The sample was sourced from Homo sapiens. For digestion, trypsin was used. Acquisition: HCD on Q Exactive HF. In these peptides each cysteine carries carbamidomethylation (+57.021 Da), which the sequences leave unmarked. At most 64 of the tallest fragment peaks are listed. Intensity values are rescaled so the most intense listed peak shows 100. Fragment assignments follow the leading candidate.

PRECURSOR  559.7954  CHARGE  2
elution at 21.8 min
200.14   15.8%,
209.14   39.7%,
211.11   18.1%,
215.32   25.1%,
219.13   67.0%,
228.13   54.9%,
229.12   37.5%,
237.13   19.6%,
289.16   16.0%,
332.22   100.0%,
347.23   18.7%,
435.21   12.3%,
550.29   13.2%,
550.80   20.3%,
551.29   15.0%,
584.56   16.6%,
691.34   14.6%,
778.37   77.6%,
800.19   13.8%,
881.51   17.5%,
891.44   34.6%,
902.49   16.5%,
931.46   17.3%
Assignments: 289.16 (y2 +NR), 691.34 (y5 +SK[+72.0211]D), 778.37 (y6 +S), 891.44 (y7 +I), 228.13 (b2 +LN), 211.11 (b2-NH3), 200.14 (a2)
Putative IDs:
1) LNISSK[+72.0211]DNR [probable, 85%]
PTMs: lactylation on K6 | Monoisotopic mass: 1117.5728 Da | Share of listed intensity explained: 34% | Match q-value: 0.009 | Precursor neutral mass: 1117.576 Da | Order not shown by the fragments: L1-N2, S5-D7, N8-R9